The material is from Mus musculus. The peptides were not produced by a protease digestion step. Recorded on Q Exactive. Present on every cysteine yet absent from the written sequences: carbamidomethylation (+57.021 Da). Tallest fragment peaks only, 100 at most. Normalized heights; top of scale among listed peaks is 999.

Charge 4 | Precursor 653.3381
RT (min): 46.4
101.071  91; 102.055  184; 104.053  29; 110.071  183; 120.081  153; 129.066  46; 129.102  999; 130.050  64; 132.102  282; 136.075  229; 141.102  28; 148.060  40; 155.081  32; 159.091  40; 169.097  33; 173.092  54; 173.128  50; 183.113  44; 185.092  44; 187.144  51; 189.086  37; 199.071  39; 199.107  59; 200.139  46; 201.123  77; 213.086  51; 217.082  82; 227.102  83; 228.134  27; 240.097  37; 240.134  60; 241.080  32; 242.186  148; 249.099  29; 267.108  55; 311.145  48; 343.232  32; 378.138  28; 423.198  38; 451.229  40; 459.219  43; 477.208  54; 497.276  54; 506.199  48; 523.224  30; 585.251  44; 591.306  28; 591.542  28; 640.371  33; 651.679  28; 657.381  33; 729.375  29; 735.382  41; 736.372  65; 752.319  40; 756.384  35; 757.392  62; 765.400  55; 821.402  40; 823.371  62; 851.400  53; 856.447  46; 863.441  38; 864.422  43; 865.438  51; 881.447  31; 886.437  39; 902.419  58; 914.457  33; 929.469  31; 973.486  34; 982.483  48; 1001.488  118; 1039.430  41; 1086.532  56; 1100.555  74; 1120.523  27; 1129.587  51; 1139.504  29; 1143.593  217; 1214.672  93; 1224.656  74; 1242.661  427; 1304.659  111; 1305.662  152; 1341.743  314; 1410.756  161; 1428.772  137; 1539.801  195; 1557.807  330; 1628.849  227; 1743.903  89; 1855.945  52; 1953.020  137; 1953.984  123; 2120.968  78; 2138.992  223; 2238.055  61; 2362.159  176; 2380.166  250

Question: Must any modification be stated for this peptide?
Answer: No, there is none to report.

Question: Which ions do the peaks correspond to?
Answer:
1242.661 b11
1557.807 b14
1341.743 b12
132.102 y1
2380.166 b21
1628.849 b15
1143.593 b10
1539.801 b14-H2O
102.055 immonium E
110.071 immonium H
2362.159 b21-H2O
1410.756 b13-H2O
1305.662 precursor^2+
242.186 b2
1428.772 b13
1214.672 a11
101.071 immonium Q
217.082 internal SE
1224.656 b11-H2O
736.372 y6-NH3
240.134 y4-H2O^2+
267.108 internal HE
497.276 y4
173.092 internal AT
865.438 b16^2+
982.483 y8
856.447 b16-H2O^2+
864.422 y7-NH3
735.382 y6-H2O
199.071 internal SE-H2O
863.441 y7-H2O
189.086 internal SE-CO
155.081 internal AT-H2O
343.232 b3
881.447 y7
929.469 b17^2+
523.224 internal QQHE
249.099 internal HE-H2O

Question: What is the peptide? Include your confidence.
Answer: IKTIETRDGEVVSEATQQQHEVL - 99%

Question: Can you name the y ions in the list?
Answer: y1, y4, y7 and y8.

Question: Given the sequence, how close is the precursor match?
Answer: Compared with the calculated m/z (653.3397), the error amounts to -2.4 ppm.

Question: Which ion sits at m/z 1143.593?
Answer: That's b10 at m/z 1143.593, in other words the first 10 residues (IKTIETRDGE), charge 1+.